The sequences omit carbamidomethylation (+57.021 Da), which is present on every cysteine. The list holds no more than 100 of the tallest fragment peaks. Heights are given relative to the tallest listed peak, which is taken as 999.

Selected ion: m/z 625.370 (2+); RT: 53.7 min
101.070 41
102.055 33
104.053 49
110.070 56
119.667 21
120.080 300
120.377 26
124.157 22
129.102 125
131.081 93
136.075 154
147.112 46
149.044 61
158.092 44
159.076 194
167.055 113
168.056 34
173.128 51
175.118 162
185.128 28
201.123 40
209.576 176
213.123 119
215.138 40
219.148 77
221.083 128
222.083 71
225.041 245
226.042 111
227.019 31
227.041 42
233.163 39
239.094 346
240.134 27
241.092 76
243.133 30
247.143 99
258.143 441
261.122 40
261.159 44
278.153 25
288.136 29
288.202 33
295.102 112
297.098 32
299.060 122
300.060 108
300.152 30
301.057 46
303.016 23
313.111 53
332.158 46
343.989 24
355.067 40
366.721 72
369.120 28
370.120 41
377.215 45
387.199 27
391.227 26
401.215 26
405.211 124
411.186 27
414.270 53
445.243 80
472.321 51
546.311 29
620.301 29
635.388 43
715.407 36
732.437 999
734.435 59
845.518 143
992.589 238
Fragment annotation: 120.080 Imm-F; 131.081 a2; 136.075 Imm-Y; 158.092 y1-NH3; 159.076 b2; 175.118 y1; 185.128 int AL; 219.148 int VF-CO; 233.163 int FI-CO; 240.134 b3-H2O; 247.143 int VF; 258.143 b3; 261.122 int PY; 261.159 int FI; 288.202 y2; 332.158 int PYA; 366.721 y6++; 377.215 a4; 387.199 b4-H2O; 405.211 b4; 445.243 int IPYA; 472.321 y4; 635.388 y5; 715.407 y6-NH3; 732.437 y6; 845.518 y7; 992.589 y8
Possible peptides:
* SAVFIPYALIR (0.99)
Modifications: none | Elemental formula: C61H96N14O14 | Calculated mass: 1248.7230 Da | Bonds covered: 8 of 10 | Measured neutral mass: 1248.725 Da

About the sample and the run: Proteins were subjected to digestion with trypsin. Acquired on Q Exactive HF-X.